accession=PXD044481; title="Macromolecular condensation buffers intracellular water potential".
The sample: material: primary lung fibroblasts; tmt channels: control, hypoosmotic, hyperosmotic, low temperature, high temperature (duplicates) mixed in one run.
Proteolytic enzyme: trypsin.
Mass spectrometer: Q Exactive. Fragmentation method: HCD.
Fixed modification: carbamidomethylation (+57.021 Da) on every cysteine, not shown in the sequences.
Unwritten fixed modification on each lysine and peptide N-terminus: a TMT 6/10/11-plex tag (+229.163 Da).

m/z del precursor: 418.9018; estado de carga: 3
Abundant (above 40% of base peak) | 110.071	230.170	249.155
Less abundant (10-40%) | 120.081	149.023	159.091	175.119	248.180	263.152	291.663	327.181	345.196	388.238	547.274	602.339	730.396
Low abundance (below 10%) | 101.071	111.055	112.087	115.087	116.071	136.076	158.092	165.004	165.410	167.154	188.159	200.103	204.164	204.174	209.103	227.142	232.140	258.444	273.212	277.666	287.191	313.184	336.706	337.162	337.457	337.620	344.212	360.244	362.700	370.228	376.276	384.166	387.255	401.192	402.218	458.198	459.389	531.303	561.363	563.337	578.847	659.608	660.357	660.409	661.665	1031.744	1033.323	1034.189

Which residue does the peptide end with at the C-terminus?
That is arginine (R).

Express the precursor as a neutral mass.
1253.684 Da, which is the difference m/z − 1.00728 multiplied by 3.

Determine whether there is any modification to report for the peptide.
No, none.

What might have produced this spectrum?
GTHGAALWGR
Confidence in the match: almost certain
Next best: none

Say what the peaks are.
| m/z | ion |
|---|---|
| 110.07 | immonium H |
| 112.09 | immonium R-NH3 |
| 158.09 | y(1)-NH3 |
| 159.09 | immonium W |
| 175.12 | y(1) |
| 200.10 | int. GAA |
| 230.17 | tag ion |
| 232.14 | y(2) |
| 263.15 | b(3)++ |
| 287.19 | b(1) |
| 291.66 | b(4)++ |
| 313.18 | int. GAAL |
| 327.18 | b(5)++ |
| 337.16 | int. HGAA |
| 360.24 | a(2) |
| 362.70 | b(6)++ |
| 370.23 | b(2)-H2O |
| 388.24 | b(2) |
| 401.19 | y(3)-NH3 |
| 531.30 | y(4) |
| 602.34 | y(5) |
| 730.40 | y(7) |